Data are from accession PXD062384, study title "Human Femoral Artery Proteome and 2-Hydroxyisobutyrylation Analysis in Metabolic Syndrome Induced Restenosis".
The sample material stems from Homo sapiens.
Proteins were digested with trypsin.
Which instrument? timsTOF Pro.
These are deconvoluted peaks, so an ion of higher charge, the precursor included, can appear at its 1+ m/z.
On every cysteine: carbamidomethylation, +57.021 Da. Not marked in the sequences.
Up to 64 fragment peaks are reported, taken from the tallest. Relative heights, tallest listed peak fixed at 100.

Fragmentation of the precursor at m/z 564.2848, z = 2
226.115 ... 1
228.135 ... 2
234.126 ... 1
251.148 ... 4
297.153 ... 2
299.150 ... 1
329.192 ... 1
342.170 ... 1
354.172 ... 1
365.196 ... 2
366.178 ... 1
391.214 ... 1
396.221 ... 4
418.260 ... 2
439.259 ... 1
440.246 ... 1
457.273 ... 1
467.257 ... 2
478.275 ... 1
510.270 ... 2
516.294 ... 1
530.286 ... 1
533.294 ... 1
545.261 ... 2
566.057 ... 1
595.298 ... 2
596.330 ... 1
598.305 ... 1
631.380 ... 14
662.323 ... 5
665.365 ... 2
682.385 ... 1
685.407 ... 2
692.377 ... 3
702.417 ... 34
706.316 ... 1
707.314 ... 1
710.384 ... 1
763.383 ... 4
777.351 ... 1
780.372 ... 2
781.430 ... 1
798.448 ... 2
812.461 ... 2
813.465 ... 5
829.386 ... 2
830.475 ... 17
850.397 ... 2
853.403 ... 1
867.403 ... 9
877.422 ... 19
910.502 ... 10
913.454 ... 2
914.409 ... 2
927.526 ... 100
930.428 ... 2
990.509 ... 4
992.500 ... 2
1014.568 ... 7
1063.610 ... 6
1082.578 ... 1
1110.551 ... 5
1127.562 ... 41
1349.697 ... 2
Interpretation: HLNLCSLDR, probability 0.90
Chemical formula: C46H78N16O15S | Calculated mass: 1126.5553 Da | Precursor error: -0.2 ppm | Matched intensity: 21% | Bonds covered: 4 of 8 | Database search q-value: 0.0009 | Protein match: ADAMTS-like protein 3 (ADAMTSL3, P82987) | Organism: Homo sapiens | Neutral mass: 1126.555 Da | Stretches of unproven order: C5-R9
Peaks accounted for:
- 251.148: b2
- 354.172: b6-H2O 2+
- 365.196: b3
- 478.275: b4
- 763.383: y6
- 877.422: y7
- 990.509: y8
- 1127.562: precursor